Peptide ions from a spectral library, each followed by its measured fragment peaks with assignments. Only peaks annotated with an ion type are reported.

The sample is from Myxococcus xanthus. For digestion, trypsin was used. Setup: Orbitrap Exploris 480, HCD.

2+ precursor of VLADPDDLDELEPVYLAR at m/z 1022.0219
(284.197,121) (b3),
(300.157,75) (internal-LAD),
(328.114,152) (internal-DPD),
(359.238,124) (y3),
(399.225,250) (b4),
(441.199,87) (internal-PDDL),
(443.138,66) (internal-DPDD),
(522.303,171) (y4),
(556.223,232) (internal-PDDLD),
(685.271,71) (internal-PDDLDE),
(718.424,999) (y6),
(726.334,95) (b7),
(813.904,47) (y14-H2O^2),
(814.400,81) (y14-NH3^2),
(822.909,476) (y14^2),
(839.416,104) (b8),
(847.465,427) (y7),
(954.433,52) (b9),
(960.551,336) (y8),
(1013.018,60) (precursor-H2O^2),
(1013.503,88) (precursor-NH3^2),
(1065.472,34) (b10-H2O),
(1083.493,62) (b10),
(1089.587,238) (y9),
(1196.556,54) (b11),
(1204.623,543) (y10),
(1307.581,43) (b12-H2O),
(1308.589,47) (b12-H2O iso1),
(1317.706,185) (y11),
(1325.629,53) (b12),
(1432.728,112) (y12),
(1547.754,87) (y13),
(1644.815,742) (y14),
(1759.849,134) (y15),
(1830.874,112) (y16)
Assignment confidence: 0.99

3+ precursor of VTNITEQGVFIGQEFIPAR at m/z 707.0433
(343.209,888) (y3),
(456.297,298) (y4),
(603.362,459) (y5),
(732.407,326) (y6),
(768.384,188) (b7-H2O),
(825.407,177) (b8-H2O),
(843.416,247) (b8),
(860.458,479) (y7),
(900.462,206) (y8-NH3),
(917.483,999) (y8),
(942.491,362) (b9),
(1010.531,285) (y18^2),
(1030.578,220) (y9),
(1072.528,143) (b10-NH3),
(1089.560,243) (b10),
(1177.620,198) (y10)
Assignment confidence: 0.99

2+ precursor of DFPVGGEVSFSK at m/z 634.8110
(254.151,55) (internal-PVG),
(263.103,85) (b2),
(360.154,77) (b3),
(381.211,35) (y3),
(440.211,41) (internal-PVGGE),
(468.246,96) (y4),
(494.763,31) (y10-H2O^2),
(503.764,968) (y10^2),
(539.277,24) (internal-PVGGEV),
(567.308,56) (y5),
(753.375,101) (y7),
(792.385,37) (y8-H2O),
(810.398,999) (y8),
(909.466,341) (y9),
(1006.520,361) (y10)
Assignment confidence: 0.99

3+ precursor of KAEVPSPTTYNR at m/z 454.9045
(289.162,132) (y2),
(376.190,448) (y6^2),
(400.256,150) (a4),
(428.251,999) (b4),
(452.225,361) (y3),
(553.273,768) (y4),
(594.324,258) (b6-H2O),
(612.335,554) (b6),
(654.320,612) (y5),
(733.358,276) (y6-H2O),
(734.343,187) (y6-NH3),
(751.371,446) (y6),
(917.446,143) (y8-H2O)
Assignment confidence: 0.99

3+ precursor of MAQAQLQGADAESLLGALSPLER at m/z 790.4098
(331.144,77) (b3),
(402.180,63) (b4),
(497.274,25) (y4-NH3),
(514.299,200) (y4),
(530.241,101) (b5),
(584.308,20) (y5-NH3),
(601.331,448) (y5),
(626.295,27) (b6-NH3),
(643.322,127) (b6),
(696.405,26) (y6-H2O),
(714.416,261) (y6),
(771.383,139) (b7),
(785.453,174) (y7),
(824.456,22) (y8-H2O),
(825.452,24) (y8-NH3),
(828.403,38) (b8),
(842.473,999) (y8),
(882.415,34) (b9-NH3),
(899.438,80) (b9),
(955.559,261) (y9),
(1014.478,79) (b10),
(1085.505,52) (b11),
(1155.676,34) (y11),
(1214.560,39) (b12),
(1283.572,159) (b13-H2O),
(1301.583,63) (b13),
(1396.663,22) (b14-H2O),
(1414.676,28) (b14)
Assignment confidence: 0.99

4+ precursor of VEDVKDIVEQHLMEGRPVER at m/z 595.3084
(343.199,268) (internal-DVK),
(344.146,709) (b3),
(357.207,983) (y6^2),
(408.549,396) (y10^3),
(487.249,644) (y8^2),
(500.282,235) (y4),
(527.273,196) (y13^3),
(538.280,377) (y18^4),
(538.531,493) (y18^4 iso1),
(543.791,999) (y9^2),
(570.542,474) (y19^4),
(570.793,509) (y19^4 iso1),
(591.055,220) (precursor-NH3^4),
(591.302,252) (precursor-NH3^4 iso1),
(603.305,194) (y15^3),
(603.641,238) (y15^3 iso1),
(612.313,952) (y10^2),
(646.009,925) (y16^3),
(676.348,423) (y11^2),
(679.030,315) (y17^3),
(679.368,451) (y17^3 iso1),
(717.373,939) (y18^3),
(740.869,624) (y12^2),
(760.385,577) (y19^3),
(790.411,904) (y13^2),
(799.418,324) (b7),
(846.950,307) (y14^2),
(904.461,718) (y15^2)
Assignment confidence: 0.99